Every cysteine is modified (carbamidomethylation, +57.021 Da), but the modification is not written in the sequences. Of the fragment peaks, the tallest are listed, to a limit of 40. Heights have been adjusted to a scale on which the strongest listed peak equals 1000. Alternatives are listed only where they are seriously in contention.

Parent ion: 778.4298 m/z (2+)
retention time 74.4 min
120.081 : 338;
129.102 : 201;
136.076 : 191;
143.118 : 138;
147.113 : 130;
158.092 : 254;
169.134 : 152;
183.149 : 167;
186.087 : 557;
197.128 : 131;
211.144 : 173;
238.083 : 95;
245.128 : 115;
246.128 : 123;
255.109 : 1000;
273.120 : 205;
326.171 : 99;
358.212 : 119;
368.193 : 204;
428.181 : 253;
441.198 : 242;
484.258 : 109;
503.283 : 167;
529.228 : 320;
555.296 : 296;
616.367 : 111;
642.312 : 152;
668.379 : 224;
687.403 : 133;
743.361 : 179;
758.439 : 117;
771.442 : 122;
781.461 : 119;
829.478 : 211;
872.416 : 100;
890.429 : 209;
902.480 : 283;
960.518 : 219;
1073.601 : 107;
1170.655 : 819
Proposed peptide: NASLPLMAAAILADGK - 0.99
PTMs: none
Elemental formula: C68H118N18O21S
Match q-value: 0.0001
Species: Dehalobacter restrictus
Order not fixed by the main ion series: N1-A2, L12-G15
Interpreted peaks: 147.113 is y1, 503.283 is y5, 616.367 is y6, 687.403 is y7, 758.439 is y8, 829.478 is y9, 960.518 is y10, 1073.601 is y11, 1170.655 is y12, 186.087 is b2, 273.120 is b3, 129.102 is y1-H2O, 255.109 is b3-H2O, 368.193 is b4-H2O, 158.092 is a2, 245.128 is a3, 183.149 is internal-LP-CO, 211.144 is internal-LP, 484.258 is internal-PLMAA, 555.296 is internal-PLMAAA

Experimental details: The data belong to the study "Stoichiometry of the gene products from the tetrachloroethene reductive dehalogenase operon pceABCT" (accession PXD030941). Source species: Dehalobacter restrictus. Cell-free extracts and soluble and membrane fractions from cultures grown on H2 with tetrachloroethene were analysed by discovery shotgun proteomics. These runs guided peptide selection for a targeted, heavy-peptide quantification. The proteins had been digested by trypsin. MS2 spectra: HCD, acquired on Orbitrap Exploris 480.